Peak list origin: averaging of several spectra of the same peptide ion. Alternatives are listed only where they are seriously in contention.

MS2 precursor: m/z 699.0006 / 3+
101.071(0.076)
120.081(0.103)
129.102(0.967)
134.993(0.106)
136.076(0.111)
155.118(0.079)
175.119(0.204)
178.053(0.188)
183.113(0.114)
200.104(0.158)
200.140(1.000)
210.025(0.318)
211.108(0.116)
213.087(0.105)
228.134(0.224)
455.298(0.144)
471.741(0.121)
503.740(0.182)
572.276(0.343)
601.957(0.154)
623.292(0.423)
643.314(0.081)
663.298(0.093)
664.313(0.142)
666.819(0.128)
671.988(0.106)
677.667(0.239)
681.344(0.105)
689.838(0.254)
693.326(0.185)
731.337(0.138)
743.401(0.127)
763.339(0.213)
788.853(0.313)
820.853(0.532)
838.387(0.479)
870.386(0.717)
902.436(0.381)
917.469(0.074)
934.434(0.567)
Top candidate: NIKVDEAGFDAAM(+15.99)EEQRR, probability 90%
Mods: oxidation on M13 | Elemental formula: C86H139N27O32S | Share of listed intensity explained: 64% | Bond coverage: 7 of 17 | Residues whose order the peaks leave open: N1-I2, E6-A7, G8-D10, A11-R17
Identified fragments: y1 +R (175.119), y8²⁺ (503.740), y11²⁺ +GFD (663.298), y13²⁺ +EA (763.339), y14²⁺ +D (820.853), y15²⁺ +V (870.386), y16²⁺ +K (934.434), y16³⁺ (623.292), b2 +NI (228.134), b4 +KV (455.298), y8-CH4SO²⁺ (471.741), y13-CH4SO²⁺ (731.337), y14-CH4SO²⁺ (788.853), y15-CH4SO²⁺ (838.387), y16-CH4SO²⁺ (902.436), b2-NH3 (211.108), a2 (200.140), precursor-CH4SO³⁺ (677.667), precursor-NH3³⁺ (693.326), Q immonium (101.071), F immonium (120.081)

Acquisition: Sample source (organism): Escherichia coli. Frag. method: HCD.